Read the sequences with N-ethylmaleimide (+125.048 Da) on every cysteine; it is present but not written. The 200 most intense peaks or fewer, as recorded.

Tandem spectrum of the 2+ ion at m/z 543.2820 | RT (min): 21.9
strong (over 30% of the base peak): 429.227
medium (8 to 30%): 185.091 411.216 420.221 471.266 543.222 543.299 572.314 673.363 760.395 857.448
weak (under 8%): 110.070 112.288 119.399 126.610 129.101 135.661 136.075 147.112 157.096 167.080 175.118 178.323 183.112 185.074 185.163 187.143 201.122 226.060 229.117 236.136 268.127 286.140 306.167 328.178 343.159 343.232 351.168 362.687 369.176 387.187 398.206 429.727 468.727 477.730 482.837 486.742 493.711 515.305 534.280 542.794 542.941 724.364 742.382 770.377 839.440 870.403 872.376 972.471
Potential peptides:
* LDPSTTPAQR: 99%
PTMs: none | Chemical formula: C45H76N14O17 | Theoretical neutral mass: 1084.5513 Da | Error: -1.7 ppm | Share of listed intensity explained: 72% | Order not fixed by the main ion series: P7-Q9
Peak labels: 157.096 = internal PS-CO; 167.080 = internal PS-H2O; 175.118 = y1+; 185.091 = internal PS; 201.122 = a2+; 229.117 = b2+; 268.127 = internal PST-H2O; 286.140 = internal PST; 328.178 = y6-H2O++; 387.187 = internal PSTT; 420.221 = y8-H2O++; 429.227 = y8++; 429.727 = y8++ 13C; 471.266 = y4+; 477.730 = y9-H2O++; 486.742 = y9++; 534.280 = precursor-H2O++; 572.314 = y5+; 673.363 = y6+; 742.382 = y7-H2O+; 760.395 = y7+; 839.440 = y8-H2O+; 857.448 = y8+; 972.471 = y9+

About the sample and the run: Species in the dataset: Yarrowia lipolytica and Rhodotorula toruloides. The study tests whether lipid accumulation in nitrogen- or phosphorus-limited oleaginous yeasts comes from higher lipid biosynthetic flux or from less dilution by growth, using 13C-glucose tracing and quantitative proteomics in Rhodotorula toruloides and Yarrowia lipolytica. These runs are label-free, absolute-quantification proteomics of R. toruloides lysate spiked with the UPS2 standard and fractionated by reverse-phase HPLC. Sample details: strain: IFO0880; material: cells; method: label-free data-dependent acquisition, Orbitrap Fusion Lumos. Proteins were digested with trypsin. Fragmentation was carried out by HCD.